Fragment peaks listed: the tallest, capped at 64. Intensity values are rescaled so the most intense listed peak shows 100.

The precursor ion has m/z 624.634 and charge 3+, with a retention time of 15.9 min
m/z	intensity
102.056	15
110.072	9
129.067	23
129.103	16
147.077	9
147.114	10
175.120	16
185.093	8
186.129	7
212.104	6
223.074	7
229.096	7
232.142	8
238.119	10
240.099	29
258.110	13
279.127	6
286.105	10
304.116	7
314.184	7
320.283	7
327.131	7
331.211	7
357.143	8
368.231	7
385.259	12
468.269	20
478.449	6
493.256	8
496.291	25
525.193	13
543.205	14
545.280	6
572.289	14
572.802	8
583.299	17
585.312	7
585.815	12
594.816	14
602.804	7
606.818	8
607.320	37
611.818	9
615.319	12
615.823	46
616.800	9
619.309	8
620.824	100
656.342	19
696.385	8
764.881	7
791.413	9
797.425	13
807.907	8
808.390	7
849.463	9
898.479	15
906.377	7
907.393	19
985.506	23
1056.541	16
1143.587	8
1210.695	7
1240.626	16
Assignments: 620.824 y12²⁺, 240.099 b2-H2O, 985.506 y9, 468.269 y4, 656.342 y13²⁺, 583.299 y5, 1056.541 y10, 1240.626 y12, 175.120 y1, 898.479 y8, 102.056 a1, 572.289 y11²⁺, 543.205 b5-H2O, 797.425 y7, 258.110 b2, 286.105 SDT-H2O internal, 611.818 y12-H2O²⁺, 110.072 immonium H, 493.256 y9²⁺, 232.142 y2, 1143.587 y11, 696.385 y6, 185.093 PS internal, 807.907 y16²⁺, 327.131 b3-H2O, 304.116 SDT internal, 314.184 y3-NH3, 331.211 y3
Sequence: EQSDTAPSASTTLDHVGR
Probability correct: 99%
Modified residues: none; Theoretical neutral mass: 1870.8657 Da; Bond coverage: 14 of 17; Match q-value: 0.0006; Source protein: 2-aminobenzoate-CoA ligase (SAMN02745219_01134, A0A1M6E7H3); Position in protein: 177-194

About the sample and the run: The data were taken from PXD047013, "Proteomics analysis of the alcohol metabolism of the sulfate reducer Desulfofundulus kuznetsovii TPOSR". The sample under study is from Desulfofundulus sp. TPOSR. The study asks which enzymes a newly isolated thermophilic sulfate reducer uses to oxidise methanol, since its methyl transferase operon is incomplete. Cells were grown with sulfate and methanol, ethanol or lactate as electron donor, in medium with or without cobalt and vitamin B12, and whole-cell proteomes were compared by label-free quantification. The protease here was trypsin. Fragmentation was carried out by HCD, with Orbitrap Exploris 480 as the instrument.